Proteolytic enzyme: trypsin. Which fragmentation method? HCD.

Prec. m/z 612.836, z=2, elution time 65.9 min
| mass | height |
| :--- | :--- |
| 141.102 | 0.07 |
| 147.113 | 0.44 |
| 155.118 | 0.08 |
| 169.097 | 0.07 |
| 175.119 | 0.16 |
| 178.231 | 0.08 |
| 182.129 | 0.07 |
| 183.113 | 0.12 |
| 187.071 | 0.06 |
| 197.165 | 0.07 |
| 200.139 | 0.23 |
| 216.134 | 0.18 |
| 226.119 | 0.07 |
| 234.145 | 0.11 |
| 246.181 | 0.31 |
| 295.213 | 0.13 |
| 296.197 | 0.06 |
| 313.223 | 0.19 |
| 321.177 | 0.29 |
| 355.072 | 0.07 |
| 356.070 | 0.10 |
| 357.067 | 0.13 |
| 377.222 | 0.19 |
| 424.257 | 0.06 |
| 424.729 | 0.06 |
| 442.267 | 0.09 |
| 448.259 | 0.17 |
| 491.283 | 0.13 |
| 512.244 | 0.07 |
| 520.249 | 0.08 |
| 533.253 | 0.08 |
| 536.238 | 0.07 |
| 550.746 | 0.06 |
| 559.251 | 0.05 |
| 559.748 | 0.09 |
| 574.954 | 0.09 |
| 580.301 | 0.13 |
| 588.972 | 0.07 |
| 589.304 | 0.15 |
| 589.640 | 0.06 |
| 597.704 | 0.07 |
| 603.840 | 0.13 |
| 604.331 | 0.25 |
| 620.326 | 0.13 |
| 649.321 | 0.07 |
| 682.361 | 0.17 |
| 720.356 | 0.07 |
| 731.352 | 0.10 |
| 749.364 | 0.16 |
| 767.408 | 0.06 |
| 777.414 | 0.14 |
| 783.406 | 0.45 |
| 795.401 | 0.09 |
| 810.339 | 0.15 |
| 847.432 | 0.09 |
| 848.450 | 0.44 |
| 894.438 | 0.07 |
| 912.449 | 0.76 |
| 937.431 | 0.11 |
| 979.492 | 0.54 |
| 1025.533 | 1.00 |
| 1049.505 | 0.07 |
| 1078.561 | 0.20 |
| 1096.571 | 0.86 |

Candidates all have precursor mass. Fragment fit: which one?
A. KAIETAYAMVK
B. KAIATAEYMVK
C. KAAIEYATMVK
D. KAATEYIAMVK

Option A. Ion types: b and y; matched: 17 for A, 12 for B, 10 for C and 12 for D.

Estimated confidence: high
Fragment annotation: 147.113 y1 | 182.129 b2-H2O | 183.113 b2-NH3 | 200.139 b2 | 246.181 y2 | 295.213 b3-H2O | 296.197 b3-NH3 | 313.223 b3 | 377.222 y3 | 424.257 b4-H2O | 424.729 b8++ | 442.267 b4 | 448.259 y4 | 682.361 y6 | 777.414 b7 | 783.406 y7 | 848.450 b8 | 894.438 y8-H2O | 912.449 y8 | 979.492 b9 | 1025.533 y9 | 1078.561 b10 | 1096.571 y10